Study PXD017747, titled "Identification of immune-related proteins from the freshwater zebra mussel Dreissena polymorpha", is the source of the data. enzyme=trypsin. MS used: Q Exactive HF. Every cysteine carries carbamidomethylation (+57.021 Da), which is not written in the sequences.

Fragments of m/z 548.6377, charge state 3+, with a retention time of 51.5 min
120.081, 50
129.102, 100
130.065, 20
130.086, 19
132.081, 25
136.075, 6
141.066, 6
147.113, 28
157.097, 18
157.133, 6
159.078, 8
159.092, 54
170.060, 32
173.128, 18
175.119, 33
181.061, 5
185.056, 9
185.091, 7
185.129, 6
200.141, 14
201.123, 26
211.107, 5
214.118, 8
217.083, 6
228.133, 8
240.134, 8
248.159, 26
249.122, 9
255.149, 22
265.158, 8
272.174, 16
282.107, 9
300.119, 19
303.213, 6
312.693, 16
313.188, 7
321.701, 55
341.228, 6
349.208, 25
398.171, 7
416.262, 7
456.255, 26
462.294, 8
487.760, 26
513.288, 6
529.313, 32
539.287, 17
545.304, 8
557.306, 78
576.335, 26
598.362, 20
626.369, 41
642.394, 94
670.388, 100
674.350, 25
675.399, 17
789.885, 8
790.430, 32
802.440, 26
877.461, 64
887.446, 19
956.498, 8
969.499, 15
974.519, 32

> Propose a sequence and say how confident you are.
ALRDTLPSDVNLTTK (prob. 0.99)

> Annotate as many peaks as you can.
129.102 -> y1-H2O+ | 130.086 -> y1-NH3+ | 147.113 -> y1+ | 157.133 -> a2+ | 185.129 -> b2+ | 248.159 -> y2+ | 282.107 -> internal PSD-H2O | 300.119 -> internal PSD | 341.228 -> b3+ | 349.208 -> y3+ | 456.255 -> b4+ | 462.294 -> y4+ | 487.760 -> y9++ | 539.287 -> b5-H2O+ | 557.306 -> b5+ | 576.335 -> y5+ | 642.394 -> a6+ | 670.388 -> b6+ | 675.399 -> y6+ | 790.430 -> y7+ | 877.461 -> y8+ | 956.498 -> y9-H2O+ | 969.499 -> b9+ | 974.519 -> y9+

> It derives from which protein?
Proteasome subunit alpha type (DPMN_044911, A0A9D4HZ59), residues 194 to 208.

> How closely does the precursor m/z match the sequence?
The mass error is +1.4 ppm, as the calculated m/z is 548.6369.

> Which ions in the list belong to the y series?
y1, y2, y3, y4, y5, y6, y7, y8 and y9.